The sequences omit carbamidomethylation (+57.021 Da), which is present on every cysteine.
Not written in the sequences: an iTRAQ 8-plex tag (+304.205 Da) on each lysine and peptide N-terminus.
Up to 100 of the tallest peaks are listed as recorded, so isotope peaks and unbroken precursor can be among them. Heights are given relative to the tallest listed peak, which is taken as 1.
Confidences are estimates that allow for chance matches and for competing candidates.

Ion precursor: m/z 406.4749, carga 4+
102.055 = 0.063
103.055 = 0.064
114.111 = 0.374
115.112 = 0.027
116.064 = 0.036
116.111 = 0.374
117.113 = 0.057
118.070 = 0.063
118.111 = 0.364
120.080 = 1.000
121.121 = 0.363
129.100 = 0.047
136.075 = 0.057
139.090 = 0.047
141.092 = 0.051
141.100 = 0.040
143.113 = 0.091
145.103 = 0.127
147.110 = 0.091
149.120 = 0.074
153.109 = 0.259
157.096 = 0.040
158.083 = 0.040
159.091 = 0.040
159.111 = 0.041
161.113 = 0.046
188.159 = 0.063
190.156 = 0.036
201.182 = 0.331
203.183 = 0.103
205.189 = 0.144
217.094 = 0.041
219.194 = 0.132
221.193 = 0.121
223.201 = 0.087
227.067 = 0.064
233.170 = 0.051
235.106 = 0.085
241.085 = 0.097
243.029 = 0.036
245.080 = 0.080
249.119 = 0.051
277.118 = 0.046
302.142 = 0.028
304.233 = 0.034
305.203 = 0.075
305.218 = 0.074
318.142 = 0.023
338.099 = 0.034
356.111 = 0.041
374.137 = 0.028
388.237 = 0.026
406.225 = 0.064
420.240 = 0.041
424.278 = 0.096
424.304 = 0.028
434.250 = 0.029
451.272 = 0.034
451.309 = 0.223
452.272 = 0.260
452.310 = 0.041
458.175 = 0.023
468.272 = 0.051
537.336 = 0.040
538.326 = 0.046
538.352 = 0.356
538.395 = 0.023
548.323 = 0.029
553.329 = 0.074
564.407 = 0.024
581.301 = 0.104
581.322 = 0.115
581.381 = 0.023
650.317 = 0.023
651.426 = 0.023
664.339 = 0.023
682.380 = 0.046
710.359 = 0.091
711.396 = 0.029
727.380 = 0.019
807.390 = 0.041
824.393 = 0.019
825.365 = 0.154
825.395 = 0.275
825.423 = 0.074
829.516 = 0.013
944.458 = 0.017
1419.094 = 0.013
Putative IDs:
- FEEDFISK (confident)
Modified residues: only the fixed ones; Error: -6.6 ppm; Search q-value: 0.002; From protein: Sorting nexin 18 (SNX18, A0ABI7XP75); Residues: 526-533; Organism: Felis catus; Neutral mass: 1621.870 Da; Order taken from the database: none
Fragment assignments: immonium E at 102.06 | reporter ion at 114.11 | reporter ion at 115.11 | reporter ion at 116.11 | reporter ion at 117.11 | reporter ion at 118.11 | reporter ion at 121.12 | a1 at 424.28 | y1 at 451.31 | b1 at 452.27 | y1 iso1 at 452.31 | y2 at 538.35 | a2 at 553.33 | b2 at 581.32 | y3 at 651.43 | a3 at 682.38 | b3 at 710.36 | b4-18 at 807.39 | b4 at 825.40

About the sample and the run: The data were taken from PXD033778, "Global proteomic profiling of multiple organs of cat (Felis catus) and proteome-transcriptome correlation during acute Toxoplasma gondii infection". Sample: Felis catus. Sample details: time: 7 days post-infection. Protease: trypsin. Acquisition was done on TripleTOF 5600.